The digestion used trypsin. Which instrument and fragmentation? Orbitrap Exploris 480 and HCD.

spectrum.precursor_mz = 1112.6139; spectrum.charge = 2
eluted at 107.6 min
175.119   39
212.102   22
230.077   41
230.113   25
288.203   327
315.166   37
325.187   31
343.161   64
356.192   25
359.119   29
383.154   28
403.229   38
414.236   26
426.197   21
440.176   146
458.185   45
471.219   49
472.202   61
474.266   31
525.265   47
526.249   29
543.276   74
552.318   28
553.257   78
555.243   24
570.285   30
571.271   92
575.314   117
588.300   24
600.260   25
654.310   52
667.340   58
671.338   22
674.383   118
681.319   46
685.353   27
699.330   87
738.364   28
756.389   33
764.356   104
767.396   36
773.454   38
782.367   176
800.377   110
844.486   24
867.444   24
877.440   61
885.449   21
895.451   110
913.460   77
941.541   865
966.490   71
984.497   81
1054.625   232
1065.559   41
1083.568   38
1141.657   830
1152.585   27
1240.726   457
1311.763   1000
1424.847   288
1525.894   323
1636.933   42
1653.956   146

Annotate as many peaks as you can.
y13 at 1311.763, y9 at 941.541, y11 at 1141.657, y12 at 1240.726, y2 at 288.203, y15 at 1525.894, y14 at 1424.847, y10 at 1054.625, b8-H2O at 782.367, y16 at 1653.956, b5-H2O at 440.176, y6 at 674.383, y5 at 575.314, b9-H2O at 895.451, b8 at 800.377, b6 at 571.271, b7 at 699.330, b10 at 984.497, b6-H2O at 553.257, b9 at 913.460, a6 at 543.276, b10-H2O at 966.490, int DGGL at 343.161, b7-H2O at 681.319, b5 at 458.185, y16-NH3 at 1636.933, int DGG at 230.077, b11-H2O at 1065.559, y1 at 175.119, y7 at 773.454, y3 at 403.229, b11 at 1083.568, y4 at 474.266, b4-H2O at 383.154, b12-H2O at 1152.585, int QTIA at 414.236, int GGLQ at 356.192, int QT at 230.113, y8 at 844.486, a7 at 671.338, int QT-H2O at 212.102

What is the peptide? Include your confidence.
EVDGGLQTIAVSLPAVVTADLR
Confidence: confident

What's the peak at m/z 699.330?
For m/z 699.330, the assignment is b7: the first 7 residues (EVDGGLQ), charge 1+.

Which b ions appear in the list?
b5, b6, b7, b8, b9, b10 and b11.